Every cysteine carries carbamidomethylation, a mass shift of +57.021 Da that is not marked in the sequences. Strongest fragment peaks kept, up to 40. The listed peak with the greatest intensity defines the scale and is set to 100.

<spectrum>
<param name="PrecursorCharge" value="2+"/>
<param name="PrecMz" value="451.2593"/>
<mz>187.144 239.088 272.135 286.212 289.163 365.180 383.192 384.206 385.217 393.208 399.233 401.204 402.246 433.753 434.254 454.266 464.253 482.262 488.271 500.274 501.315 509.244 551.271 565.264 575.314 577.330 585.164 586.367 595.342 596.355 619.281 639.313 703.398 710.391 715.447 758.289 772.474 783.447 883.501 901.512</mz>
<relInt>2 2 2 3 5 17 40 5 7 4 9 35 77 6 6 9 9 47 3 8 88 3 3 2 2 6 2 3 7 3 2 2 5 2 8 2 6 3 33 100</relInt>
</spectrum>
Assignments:
289.163	y2
402.246	y3
501.315	y4
715.447	y5
772.474	y6
401.204	b3
500.274	b4
272.135	y2-NH3
385.217	y3-NH3
383.192	b3-H2O
482.262	b4-H2O
595.342	b5-H2O
901.512	p
Assignment: EGK(hib)VLNR, probability 0.90
Modifications: hydroxyisobutyrylation on K3; Calculated mass: 900.5029 Da; Error: +1.3 ppm; Intensity explained: 75%; Protein: Acyl-coenzyme A diphosphatase NUDT19 (Nudt19, P11930); Location: 314-320; Neutral mass: 900.504 Da; Residues the ladder does not order: N6-R7

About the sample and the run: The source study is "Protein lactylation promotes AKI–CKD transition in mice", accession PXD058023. The sample derives from Mus musculus. Sample conditions: material: kidney. Enzymatic digestion was performed using trypsin. MS/MS acquired on timsTOF Pro. Processing: isotope clusters collapsed and converted to charge 1; other peaks left as measured.